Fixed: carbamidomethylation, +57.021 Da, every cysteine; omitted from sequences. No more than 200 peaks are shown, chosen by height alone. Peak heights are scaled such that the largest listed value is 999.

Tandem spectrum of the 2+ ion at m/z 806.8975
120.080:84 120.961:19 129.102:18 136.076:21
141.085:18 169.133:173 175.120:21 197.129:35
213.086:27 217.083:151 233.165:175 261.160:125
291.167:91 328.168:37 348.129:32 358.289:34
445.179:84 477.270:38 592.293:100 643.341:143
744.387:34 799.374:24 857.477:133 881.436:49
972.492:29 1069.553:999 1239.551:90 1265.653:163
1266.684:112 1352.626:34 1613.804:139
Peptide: SEMPVPDLTPLEER
Reliability: 0.99
Modified residues: none | Formula: C69H113N17O25S | Calculated mass: 1611.7814 Da | Precursor mass error: -0.6 ppm | Explained intensity: 64% | Bonds covered: 9 of 13 | Protein: Uncharacterized protein LOC113503707 (LOC113503707, A0A7E5WMJ5) | Species: Trichoplusia ni
Interpreted peaks:
169.133 int. PV-CO
175.120 y1
197.129 int. PV
213.086 int. PD
217.083 b2
328.168 int. MPV
348.129 b3
445.179 b4
643.341 y5
744.387 y6
857.477 y7
972.492 y8
1069.553 y9
1265.653 y11

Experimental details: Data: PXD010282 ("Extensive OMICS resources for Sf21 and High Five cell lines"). Species listed for the study: Spodoptera frugiperda and Trichoplusia ni. Sample details: strain: High Five; material: cells; extract: tryptic peptides, high pH reversed-phase prefractionated; method: MaxQuant Andromeda peak list, HCD FTMS. The digest was prepared with trypsin. Charge deconvolution was applied to those fragments whose charge was readable.